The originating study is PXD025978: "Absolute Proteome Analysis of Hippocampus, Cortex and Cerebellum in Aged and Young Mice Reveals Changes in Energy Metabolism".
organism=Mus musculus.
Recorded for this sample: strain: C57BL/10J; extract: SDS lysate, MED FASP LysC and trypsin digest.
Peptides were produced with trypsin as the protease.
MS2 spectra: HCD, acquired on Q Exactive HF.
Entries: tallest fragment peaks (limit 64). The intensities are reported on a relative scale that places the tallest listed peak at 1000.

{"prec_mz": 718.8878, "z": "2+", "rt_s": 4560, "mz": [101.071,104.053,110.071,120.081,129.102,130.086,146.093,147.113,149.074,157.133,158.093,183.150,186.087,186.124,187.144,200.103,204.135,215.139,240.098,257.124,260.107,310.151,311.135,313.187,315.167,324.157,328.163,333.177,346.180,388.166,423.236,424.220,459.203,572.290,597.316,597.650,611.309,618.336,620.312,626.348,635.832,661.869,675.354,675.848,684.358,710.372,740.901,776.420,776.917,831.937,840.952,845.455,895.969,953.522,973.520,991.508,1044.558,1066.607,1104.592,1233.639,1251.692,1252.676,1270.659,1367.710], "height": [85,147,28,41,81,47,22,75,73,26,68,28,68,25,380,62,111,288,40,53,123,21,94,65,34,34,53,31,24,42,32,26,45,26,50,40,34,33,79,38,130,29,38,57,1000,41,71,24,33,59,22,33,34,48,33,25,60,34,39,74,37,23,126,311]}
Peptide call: NAGQIFRGFLEGK
Estimated confidence: almost certain
Next best: none
Modified residues: none
Error: +2.7 ppm
Intensity explained: 20%
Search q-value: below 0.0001
From protein: Synaptojanin-1 (Synj1, Q8CHC4)
Species: Mus musculus
Precursor neutral mass: 1435.761 Da
Interpreted peaks: {"147.113": "y1", "204.135": "y2", "333.177": "y3", "953.522": "y8", "1066.607": "y9", "1251.692": "y11", "626.348": "y11 2+", "661.869": "y12 2+", "186.087": "b2", "991.508": "b9", "1104.592": "b10", "1233.639": "b11", "129.102": "y1-H2O", "130.086": "y1-NH3", "186.124": "y2-H2O", "315.167": "y3-H2O", "158.093": "a2", "710.372": "p-NH3 2+", "101.071": "immonium Q", "120.081": "immonium F"}
Likely also present: TLMQQALPPEAQQVRWEK/3 at m/z 718.38, with b2 215.139, b3 346.180, y4 618.336, y7 973.520, y8 1044.558, y10 1270.659, y11 1367.710